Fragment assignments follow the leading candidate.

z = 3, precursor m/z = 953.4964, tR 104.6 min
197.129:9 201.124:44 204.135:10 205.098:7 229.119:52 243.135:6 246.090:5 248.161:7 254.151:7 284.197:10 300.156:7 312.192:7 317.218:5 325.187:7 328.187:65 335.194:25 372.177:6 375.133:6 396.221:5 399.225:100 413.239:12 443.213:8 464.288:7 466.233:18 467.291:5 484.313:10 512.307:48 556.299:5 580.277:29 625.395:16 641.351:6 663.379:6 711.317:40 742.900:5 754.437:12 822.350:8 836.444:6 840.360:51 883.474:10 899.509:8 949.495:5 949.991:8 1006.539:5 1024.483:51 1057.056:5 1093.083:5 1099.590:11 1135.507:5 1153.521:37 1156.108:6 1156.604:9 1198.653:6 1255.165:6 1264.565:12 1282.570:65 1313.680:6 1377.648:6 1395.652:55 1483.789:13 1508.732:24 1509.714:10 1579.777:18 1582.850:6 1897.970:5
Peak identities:
  1483.79 y14
  1099.59 y10
  204.14 y2
  1156.60 y23++ isotope
  949.99 y18++ isotope
  899.51 y8
  205.10 b2
  464.29 y4
  836.44 y25+++
  663.38 y6
  1582.85 y15
  1156.11 y23++
  1198.65 y11
  1313.68 y12
  1897.97 y18
  949.50 y18++
  317.22 y3
Call: FGFPVGAATLADEVGLDVAEHVAQFLGK
How sure: 90%
Modified residues: none | Calculated monoisotopic mass: 2857.4650 Da | Share of listed intensity explained: 11% | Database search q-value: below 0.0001 | Order not fixed by the main ion series: F1-G2, P4-V5, G6-L10, A11-E13, G15-L16, A19-E20, H21-V22, A23-Q24, G27-K28

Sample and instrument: The peptides come from proteins digested with trypsin. Peptide fragmentation: HCD.